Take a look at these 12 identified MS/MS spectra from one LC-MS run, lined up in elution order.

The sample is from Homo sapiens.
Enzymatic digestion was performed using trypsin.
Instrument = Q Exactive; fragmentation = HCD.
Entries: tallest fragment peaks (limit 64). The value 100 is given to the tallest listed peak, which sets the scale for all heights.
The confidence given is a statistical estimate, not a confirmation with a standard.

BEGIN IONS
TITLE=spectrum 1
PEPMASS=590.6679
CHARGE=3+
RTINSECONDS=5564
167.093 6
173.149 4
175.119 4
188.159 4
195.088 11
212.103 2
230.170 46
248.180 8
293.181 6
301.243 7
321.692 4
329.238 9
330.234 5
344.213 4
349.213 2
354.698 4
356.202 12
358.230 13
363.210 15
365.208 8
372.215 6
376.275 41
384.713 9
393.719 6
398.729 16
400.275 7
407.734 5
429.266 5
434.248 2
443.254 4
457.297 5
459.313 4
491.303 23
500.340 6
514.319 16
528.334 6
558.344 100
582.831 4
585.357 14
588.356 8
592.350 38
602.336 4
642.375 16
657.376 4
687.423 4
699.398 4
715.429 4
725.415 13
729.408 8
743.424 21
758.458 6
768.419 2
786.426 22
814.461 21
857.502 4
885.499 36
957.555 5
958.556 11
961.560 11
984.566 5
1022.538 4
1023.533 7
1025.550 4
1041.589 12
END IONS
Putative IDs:
1. [+229.1629]-VANAGTAAVGHTDK[+229.1629] (near certain)
Modified residues: a TMT 6/10/11-plex tag on the N-terminus and a TMT 6/10/11-plex tag on K14
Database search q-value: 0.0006
Fragment ions:
376.275 → y1
491.303 → y2
592.350 → y3
729.408 → y4
365.208 → y4^2
786.426 → y5
393.719 → y5^2
443.254 → y6^2
329.238 → b1
400.275 → b2
514.319 → b3
585.357 → b4
642.375 → b5
743.424 → b6
814.461 → b7
885.499 → b8
984.566 → b9
1041.589 → b10
356.202 → y4-18^2
768.419 → y5-18
384.713 → y5-18^2
434.248 → y6-18^2
725.415 → b6-18
301.243 → a1
715.429 → a6
857.502 → a8
167.093 → int GH-28
195.088 → int GH
230.170 → cleaved tag

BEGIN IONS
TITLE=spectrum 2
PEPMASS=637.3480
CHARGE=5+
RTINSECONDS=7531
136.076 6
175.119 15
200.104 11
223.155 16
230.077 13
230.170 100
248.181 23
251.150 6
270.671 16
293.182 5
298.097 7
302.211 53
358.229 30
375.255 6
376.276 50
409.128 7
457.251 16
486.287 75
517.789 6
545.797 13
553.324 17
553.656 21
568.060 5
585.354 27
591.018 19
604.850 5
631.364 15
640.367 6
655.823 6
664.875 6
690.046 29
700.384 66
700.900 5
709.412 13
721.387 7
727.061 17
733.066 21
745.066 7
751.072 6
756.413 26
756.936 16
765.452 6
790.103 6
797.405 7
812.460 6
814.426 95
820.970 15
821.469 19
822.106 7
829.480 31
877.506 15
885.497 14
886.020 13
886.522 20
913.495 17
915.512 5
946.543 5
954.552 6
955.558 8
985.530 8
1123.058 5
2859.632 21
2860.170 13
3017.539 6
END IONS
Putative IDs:
1. [+229.1629]-QQVDNVAQC[+57.0215]HIQLAQSLREEARK[+229.1629] at M+3 (very likely)
Modified residues: a TMT 6/10/11-plex tag on the N-terminus, carbamidomethylation on C9 and a TMT 6/10/11-plex tag on K23
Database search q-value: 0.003
Protein: Proline-serine-threonine phosphatase-interacting protein 2 (PSTPIP2, Q9H939)
Fragment ions:
376.276 → y1
302.211 → y3^2
765.452 → y11^2
829.480 → y12^2
553.324 → y12^3
886.020 → y13^2
591.018 → y13^3
954.552 → y14^2
690.046 → y15^3
756.413 → y17^3
358.229 → b1
486.287 → b2
585.354 → b3
700.384 → b4
814.426 → b5
913.495 → b6
664.875 → y9-17^2
756.936 → y11-17^2
820.970 → y12-17^2
877.506 → y13-17^2
797.405 → b5-17
885.497 → a6
200.104 → int AQ
223.155 → int HI-28
230.077 → int DN
251.150 → int HI
298.097 → int C[+57.0215]H
230.170 → cleaved tag
553.656 → y12^3 13C
821.469 → y12-17^2 13C
886.522 → y13^2 13C

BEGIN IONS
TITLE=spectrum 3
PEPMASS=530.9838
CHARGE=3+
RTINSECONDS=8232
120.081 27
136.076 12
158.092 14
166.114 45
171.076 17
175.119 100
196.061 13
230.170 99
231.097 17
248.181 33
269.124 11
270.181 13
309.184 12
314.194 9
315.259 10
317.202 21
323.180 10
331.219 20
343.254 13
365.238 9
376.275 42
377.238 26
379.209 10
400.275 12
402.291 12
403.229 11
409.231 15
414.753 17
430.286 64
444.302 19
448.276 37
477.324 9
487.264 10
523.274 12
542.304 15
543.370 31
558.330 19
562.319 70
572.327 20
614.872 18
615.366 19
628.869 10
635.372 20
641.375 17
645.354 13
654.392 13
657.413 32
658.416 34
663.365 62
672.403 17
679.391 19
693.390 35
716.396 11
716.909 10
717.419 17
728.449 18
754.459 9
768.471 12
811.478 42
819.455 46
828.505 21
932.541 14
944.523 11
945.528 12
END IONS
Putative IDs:
1. [+229.1629]-FANTVGLVVERR at M+1 (near certain)
Modified residues: a TMT 6/10/11-plex tag on the N-terminus
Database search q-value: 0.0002
Protein: 3-hydroxyanthranilate 3,4-dioxygenase (HAAO, P46952)
Fragment ions:
175.119 → y1
331.219 → y2
166.114 → y2^2
828.505 → y7
414.753 → y7^2
377.238 → b1
448.276 → b2
562.319 → b3
663.365 → b4
819.455 → b6
932.541 → b7
158.092 → y1-17
314.194 → y2-17
542.304 → y4-17
641.375 → y5-17
754.459 → y6-17
811.478 → y7-17
645.354 → b4-18
635.372 → a4
270.181 → int VGL
120.081 → imm. F
230.170 → cleaved tag

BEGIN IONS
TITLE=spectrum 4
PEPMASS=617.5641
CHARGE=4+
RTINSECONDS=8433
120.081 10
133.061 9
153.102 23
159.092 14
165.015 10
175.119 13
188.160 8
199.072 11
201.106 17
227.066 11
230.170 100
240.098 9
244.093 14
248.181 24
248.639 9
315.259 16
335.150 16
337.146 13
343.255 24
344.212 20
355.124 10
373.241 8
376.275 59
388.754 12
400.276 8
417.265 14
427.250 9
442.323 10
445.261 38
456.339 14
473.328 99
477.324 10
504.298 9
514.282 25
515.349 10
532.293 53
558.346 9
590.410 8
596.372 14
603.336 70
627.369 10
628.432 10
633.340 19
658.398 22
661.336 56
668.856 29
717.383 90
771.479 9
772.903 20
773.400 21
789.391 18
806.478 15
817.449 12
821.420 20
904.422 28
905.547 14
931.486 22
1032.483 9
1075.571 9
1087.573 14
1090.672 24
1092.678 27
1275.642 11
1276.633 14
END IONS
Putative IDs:
1. [+229.1629]-NTSEQDQPMGGWEMIRK[+229.1629] at M+2 (near certain)
Modified residues: a TMT 6/10/11-plex tag on the N-terminus and a TMT 6/10/11-plex tag on K17
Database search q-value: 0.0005
Protein: Lamin-B1 (LMNB1, P20700)
Fragment ions:
376.275 → y1
388.754 → y4^2
905.547 → y5
603.336 → y8^2
668.856 → y9^2
717.383 → y10^2
344.212 → b1
445.261 → b2
532.293 → b3
661.336 → b4
789.391 → b5
904.422 → b6
1032.483 → b7
515.349 → y2-17
628.432 → y3-17
772.903 → y11-17^2
427.250 → b2-18
514.282 → b3-18
417.265 → a2
504.298 → a3
633.340 → a4
244.093 → int QD
159.092 → imm. W
230.170 → cleaved tag
773.400 → y11-17^2 13C

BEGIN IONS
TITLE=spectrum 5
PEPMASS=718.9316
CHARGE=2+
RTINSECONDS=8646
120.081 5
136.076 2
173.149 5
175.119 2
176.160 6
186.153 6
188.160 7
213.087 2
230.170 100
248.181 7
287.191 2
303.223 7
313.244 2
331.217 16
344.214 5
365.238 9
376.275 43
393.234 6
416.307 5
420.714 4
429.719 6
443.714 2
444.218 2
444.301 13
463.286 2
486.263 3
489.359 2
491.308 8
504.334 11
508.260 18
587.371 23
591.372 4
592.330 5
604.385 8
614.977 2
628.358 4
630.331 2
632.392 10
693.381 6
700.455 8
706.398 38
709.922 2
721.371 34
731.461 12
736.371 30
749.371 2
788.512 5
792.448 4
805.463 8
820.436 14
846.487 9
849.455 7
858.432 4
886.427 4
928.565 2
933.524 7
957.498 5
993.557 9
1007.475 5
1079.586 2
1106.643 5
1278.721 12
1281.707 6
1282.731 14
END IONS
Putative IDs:
1. [+229.1629]-TLFDVQQK[+229.1629] (near certain)
Modified residues: a TMT 6/10/11-plex tag on the N-terminus and a TMT 6/10/11-plex tag on K8
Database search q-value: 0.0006
Protein: Coatomer subunit alpha (COPA, P53621)
Fragment ions:
376.275 → y1
504.334 → y2
632.392 → y3
731.461 → y4
846.487 → y5
993.557 → y6
1106.643 → y7
331.217 → b1
444.301 → b2
591.372 → b3
706.398 → b4
805.463 → b5
933.524 → b6
303.223 → a1
416.307 → a2
709.922 → precursor-18^2
120.081 → imm. F
230.170 → cleaved tag

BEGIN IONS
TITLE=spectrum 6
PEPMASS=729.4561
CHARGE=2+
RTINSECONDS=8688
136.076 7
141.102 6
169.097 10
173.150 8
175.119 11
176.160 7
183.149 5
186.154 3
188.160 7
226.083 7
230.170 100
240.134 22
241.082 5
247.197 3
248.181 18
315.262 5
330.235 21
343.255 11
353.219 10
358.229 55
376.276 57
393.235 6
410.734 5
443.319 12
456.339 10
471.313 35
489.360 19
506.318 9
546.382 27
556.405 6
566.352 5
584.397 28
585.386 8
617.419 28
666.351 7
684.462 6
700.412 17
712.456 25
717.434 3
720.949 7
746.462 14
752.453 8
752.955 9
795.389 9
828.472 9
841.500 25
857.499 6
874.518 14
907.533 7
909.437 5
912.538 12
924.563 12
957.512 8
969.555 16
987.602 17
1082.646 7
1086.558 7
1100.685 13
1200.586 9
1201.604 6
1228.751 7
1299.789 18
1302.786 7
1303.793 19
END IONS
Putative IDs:
1. [+229.1629]-QLLQEAGIK[+229.1629] (near certain)
Modified residues: a TMT 6/10/11-plex tag on the N-terminus and a TMT 6/10/11-plex tag on K9
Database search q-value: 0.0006
Protein: Bifunctional phosphoribosylaminoimidazole carboxylase/phosphoribosylaminoimidazole succinocarboxamide synthetase (PAICS, P22234)
Fragment ions:
376.276 → y1
489.360 → y2
546.382 → y3
617.419 → y4
746.462 → y5
874.518 → y6
987.602 → y7
1100.685 → y8
358.229 → b1
471.313 → b2
584.397 → b3
712.456 → b4
841.500 → b5
912.538 → b6
969.555 → b7
1082.646 → b8
857.499 → y6-17
330.235 → a1
443.319 → a2
556.405 → a3
684.462 → a4
720.949 → precursor-17^2
230.170 → cleaved tag

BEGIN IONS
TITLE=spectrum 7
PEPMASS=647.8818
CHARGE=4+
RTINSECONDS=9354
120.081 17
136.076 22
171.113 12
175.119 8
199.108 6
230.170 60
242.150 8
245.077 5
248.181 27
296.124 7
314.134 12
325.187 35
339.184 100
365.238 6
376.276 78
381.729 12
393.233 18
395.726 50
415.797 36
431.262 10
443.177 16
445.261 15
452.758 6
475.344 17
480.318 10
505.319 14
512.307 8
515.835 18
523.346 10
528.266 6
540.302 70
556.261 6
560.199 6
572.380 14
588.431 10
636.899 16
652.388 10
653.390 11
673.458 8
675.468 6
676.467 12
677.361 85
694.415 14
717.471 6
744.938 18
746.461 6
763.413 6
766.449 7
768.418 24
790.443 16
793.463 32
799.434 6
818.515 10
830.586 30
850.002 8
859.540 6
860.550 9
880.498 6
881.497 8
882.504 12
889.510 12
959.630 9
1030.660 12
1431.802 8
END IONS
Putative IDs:
1. [+229.1629]-YFHLVLPTDELAEPK[+229.1629]K[+229.1629] at M+1 (near certain)
Modified residues: a TMT 6/10/11-plex tag on the N-terminus, a TMT 6/10/11-plex tag on K15 and a TMT 6/10/11-plex tag on K16
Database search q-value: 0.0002
Protein: Plexin-D1 (PLXND1, Q9Y4D7)
Fragment ions:
376.276 → y1
830.586 → y3
415.797 → y3^2
959.630 → y4
480.318 → y4^2
1030.660 → y5
515.835 → y5^2
572.380 → y6^2
636.899 → y7^2
694.415 → y8^2
744.938 → y9^2
793.463 → y10^2
850.002 → y11^2
393.233 → b1
540.302 → b2
677.361 → b3
339.184 → b3^2
790.443 → b4
395.726 → b4^2
889.510 → b5
445.261 → b5^2
365.238 → a1
512.307 → a2
171.113 → int PT-28
199.108 → int PT
245.077 → int DE
296.124 → int PTD-18
314.134 → int PTD
443.177 → int PTDE
556.261 → int PTDEL
120.081 → imm. F
136.076 → imm. Y
230.170 → cleaved tag

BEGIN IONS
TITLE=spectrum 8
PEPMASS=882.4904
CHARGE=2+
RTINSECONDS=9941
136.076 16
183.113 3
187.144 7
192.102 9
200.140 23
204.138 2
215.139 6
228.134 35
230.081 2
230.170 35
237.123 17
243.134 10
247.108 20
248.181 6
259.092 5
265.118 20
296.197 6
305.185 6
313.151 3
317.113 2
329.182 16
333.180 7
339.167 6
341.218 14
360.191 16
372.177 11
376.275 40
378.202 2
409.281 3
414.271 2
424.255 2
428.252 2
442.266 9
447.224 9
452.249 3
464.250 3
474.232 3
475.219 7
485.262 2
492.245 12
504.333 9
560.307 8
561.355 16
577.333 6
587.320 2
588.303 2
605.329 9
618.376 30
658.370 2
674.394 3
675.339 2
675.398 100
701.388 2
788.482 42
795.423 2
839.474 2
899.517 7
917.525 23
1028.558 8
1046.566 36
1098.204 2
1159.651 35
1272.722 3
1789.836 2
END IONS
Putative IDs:
1. YTLNILEEIGGGQK[+229.1629] (near certain)
Modified residues: a TMT 6/10/11-plex tag on K14
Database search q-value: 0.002
Protein: Plastin-2 (LCP1, P13796)
Fragment ions:
376.275 → y1
504.333 → y2
561.355 → y3
618.376 → y4
675.398 → y5
788.482 → y6
917.525 → y7
1046.566 → y8
1159.651 → y9
265.118 → b2
378.202 → b3
492.245 → b4
605.329 → b5
658.370 → y5-17
899.517 → y7-18
1028.558 → y8-18
247.108 → b2-18
360.191 → b3-18
474.232 → b4-18
475.219 → b4-17
587.320 → b5-18
588.303 → b5-17
701.388 → b6-17
237.123 → a2
464.250 → a4
577.333 → a5
187.144 → int TL-28
200.140 → int LN-28
215.139 → int TL
228.134 → int LN
243.134 → int LE
259.092 → int EE
329.182 → int TLN
341.218 → int LNI
372.177 → int LEE
442.266 → int TLNI
485.262 → int ILEE
136.076 → imm. Y
230.170 → cleaved tag

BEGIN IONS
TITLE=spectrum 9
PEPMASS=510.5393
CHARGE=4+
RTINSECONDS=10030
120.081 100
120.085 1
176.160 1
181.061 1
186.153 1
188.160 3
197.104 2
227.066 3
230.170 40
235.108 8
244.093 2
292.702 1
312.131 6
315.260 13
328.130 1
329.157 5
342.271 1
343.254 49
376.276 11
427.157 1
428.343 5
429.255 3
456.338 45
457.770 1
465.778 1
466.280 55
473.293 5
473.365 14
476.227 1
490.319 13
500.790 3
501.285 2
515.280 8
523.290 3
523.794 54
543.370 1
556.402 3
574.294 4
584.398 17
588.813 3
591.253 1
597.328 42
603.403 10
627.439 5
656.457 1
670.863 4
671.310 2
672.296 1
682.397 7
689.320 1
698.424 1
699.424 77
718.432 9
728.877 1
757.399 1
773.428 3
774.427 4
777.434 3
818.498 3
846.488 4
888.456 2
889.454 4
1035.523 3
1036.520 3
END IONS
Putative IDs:
1. [+229.1629]-LLQDFFN[+0.9840]GRDLNK[+229.1629] (near certain)
Modified residues: a TMT 6/10/11-plex tag on the N-terminus, deamidation on N7 and a TMT 6/10/11-plex tag on K13
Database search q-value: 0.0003
Protein: Heat shock 70 kDa protein 1A (HSPA1A, P0DMV8)
Fragment ions:
376.276 → y1
490.319 → y2
603.403 → y3
718.432 → y4
466.280 → y6^2
523.794 → y7^2
597.328 → y8^2
670.863 → y9^2
343.254 → b1
456.338 → b2
584.398 → b3
699.424 → b4
846.488 → b5
473.293 → y2-17
429.255 → y5-17^2
457.770 → y6-17^2
515.280 → y7-17^2
588.813 → y8-17^2
682.397 → b4-17
315.260 → a1
428.343 → a2
556.402 → a3
818.498 → a5
244.093 → int QD
329.157 → int N[+0.9840]GR
476.227 → int FN[+0.9840]GR
120.081 → imm. F
230.170 → cleaved tag

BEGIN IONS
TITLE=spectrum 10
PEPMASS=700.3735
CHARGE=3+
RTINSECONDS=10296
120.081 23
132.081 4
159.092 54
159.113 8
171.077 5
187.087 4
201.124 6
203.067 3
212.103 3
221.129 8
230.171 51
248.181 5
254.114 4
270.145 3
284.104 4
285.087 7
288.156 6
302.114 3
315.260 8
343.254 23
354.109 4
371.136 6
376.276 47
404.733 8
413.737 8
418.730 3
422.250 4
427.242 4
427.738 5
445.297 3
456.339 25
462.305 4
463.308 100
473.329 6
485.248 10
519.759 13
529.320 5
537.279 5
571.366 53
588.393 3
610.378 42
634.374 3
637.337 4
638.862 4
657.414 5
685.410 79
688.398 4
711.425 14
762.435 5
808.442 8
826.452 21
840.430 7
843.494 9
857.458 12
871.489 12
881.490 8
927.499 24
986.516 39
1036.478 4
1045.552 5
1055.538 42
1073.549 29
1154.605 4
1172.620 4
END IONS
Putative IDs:
1. [+229.1629]-LLDNWDSVTS[+27.9949]TFSK[+229.1629] (very likely)
Modified residues: a TMT 6/10/11-plex tag on the N-terminus, formylation on S10 and a TMT 6/10/11-plex tag on K14
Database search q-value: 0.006
Protein: Apolipoprotein A-I (APOA1, P02647)
Fragment ions:
376.276 → y1
463.308 → y2
610.378 → y3
711.425 → y4
826.452 → y5
927.499 → y6
343.254 → b1
456.339 → b2
571.366 → b3
685.410 → b4
871.489 → b5
986.516 → b6
1073.549 → b7
1172.620 → b8
445.297 → y2-18
808.442 → y5-18
1055.538 → b7-18
1154.605 → b8-18
315.260 → a1
657.414 → a4
843.494 → a5
1045.552 → a7
201.124 → int VT
203.067 → int DS
270.145 → int SVT-18
288.156 → int SVT
302.114 → int WD
120.081 → imm. F
159.092 → imm. W
230.171 → cleaved tag

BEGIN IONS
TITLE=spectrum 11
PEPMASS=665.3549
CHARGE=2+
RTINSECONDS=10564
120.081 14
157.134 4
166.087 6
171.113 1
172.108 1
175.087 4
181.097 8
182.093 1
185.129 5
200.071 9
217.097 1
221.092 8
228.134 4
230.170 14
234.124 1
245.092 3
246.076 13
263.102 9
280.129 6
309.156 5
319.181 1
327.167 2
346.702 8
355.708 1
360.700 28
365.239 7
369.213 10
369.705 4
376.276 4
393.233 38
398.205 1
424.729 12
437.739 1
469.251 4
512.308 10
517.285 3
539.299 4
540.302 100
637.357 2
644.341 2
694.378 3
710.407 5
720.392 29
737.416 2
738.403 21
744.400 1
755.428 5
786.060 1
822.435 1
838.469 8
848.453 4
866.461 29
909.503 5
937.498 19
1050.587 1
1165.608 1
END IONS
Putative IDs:
1. [+229.1629]-YFPTQALNF (near certain)
Modified residues: a TMT 6/10/11-plex tag on the N-terminus
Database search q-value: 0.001
Fragment ions:
166.087 → y1
280.129 → y2
393.233 → b1
540.302 → b2
637.357 → b3
738.403 → b4
866.461 → b5
937.498 → b6
1050.587 → b7
263.102 → y2-17
720.392 → b4-18
848.453 → b5-18
365.239 → a1
512.308 → a2
710.407 → a4
838.469 → a5
909.503 → a6
157.134 → int AL-28
185.129 → int AL
228.134 → int LN
309.156 → int PTQ-18
327.167 → int PTQ
398.205 → int PTQA
120.081 → imm. F
230.170 → cleaved tag

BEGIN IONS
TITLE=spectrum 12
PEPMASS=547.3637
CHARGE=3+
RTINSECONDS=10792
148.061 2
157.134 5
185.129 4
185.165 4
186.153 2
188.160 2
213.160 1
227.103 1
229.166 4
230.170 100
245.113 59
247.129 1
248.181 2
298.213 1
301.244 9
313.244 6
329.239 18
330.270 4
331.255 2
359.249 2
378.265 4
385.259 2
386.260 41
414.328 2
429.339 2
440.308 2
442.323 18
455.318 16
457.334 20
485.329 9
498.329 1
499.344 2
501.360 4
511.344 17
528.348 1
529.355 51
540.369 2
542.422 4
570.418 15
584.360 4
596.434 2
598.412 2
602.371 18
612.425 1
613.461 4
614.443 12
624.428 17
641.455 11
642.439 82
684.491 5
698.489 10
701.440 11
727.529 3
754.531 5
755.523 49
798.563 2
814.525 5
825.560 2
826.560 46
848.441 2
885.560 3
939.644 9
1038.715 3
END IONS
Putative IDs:
1. [+229.1629]-VLSLLALVK[+229.1629]PE (near certain)
Modified residues: a TMT 6/10/11-plex tag on the N-terminus and a TMT 6/10/11-plex tag on K9
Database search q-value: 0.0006
Protein: Proteasome activator complex subunit 2 (PSME2, Q9UL46)
Fragment ions:
148.061 → y1
245.113 → y2
602.371 → y3
701.440 → y4
814.525 → y5
885.560 → y6
329.239 → b1
442.323 → b2
529.355 → b3
642.439 → b4
755.523 → b5
826.560 → b6
939.644 → b7
1038.715 → b8
698.489 → b9^2
227.103 → y2-18
584.360 → y3-18
511.344 → b3-18
624.428 → b4-18
301.244 → a1
414.328 → a2
501.360 → a3
614.443 → a4
727.529 → a5
798.563 → a6
157.134 → int LA-28
185.129 → int LA
185.165 → int LV-28
213.160 → int LV
298.213 → int LLA
429.339 → int VK[+229.1629]-28
455.318 → int K[+229.1629]P
457.334 → int VK[+229.1629]
570.418 → int LVK[+229.1629]
641.455 → int ALVK[+229.1629]
230.170 → cleaved tag